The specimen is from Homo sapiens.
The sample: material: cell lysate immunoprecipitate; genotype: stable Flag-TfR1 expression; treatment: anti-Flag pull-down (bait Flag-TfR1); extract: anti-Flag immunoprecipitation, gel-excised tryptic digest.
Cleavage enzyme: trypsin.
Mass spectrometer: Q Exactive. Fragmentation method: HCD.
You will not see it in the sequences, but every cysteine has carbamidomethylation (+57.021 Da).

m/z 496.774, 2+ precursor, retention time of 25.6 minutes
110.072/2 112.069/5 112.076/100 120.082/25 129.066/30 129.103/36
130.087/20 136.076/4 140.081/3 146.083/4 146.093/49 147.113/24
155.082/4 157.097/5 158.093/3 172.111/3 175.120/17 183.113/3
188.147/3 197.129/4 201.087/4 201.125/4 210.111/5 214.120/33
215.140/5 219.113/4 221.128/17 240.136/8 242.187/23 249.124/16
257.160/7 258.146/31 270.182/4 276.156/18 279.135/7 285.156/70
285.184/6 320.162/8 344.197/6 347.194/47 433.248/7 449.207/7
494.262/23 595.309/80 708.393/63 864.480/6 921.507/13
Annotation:
y1+	147.113
y2+	276.156
y3+	347.194
y4+	494.262
y5+	595.309
y6+	708.393
y7+	864.480
y8+	921.507
b2+	129.066
b3+	285.156
y1-H2O+	129.103
y1-NH3+	130.087
y2-H2O+	258.146
a3+	257.160
int IT-H2O	197.129
int AE	201.087
int GK[Formyl]	214.120
int IT	215.140
int FA	219.113
int TF-CO	221.128
int K[Formyl]I-CO	242.187
int TF	249.124
int K[Formyl]I	270.182
int TFA	320.162
int ITFA	433.248
int TFAE	449.207
immonium F	120.082
Ranking: {"AGK[Formyl]ITFAEK": 0.90}
Modified residues: formylation on K3; Formula: C45H73N11O14; Calculated monoisotopic mass: 991.5338 Da; Intensity explained: 72%; Bond coverage: 8 of 8; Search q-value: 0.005; Protein match: Transferrin receptor protein 1 (TFRC, P02786); Location: 259-267; Protein's organism: Homo sapiens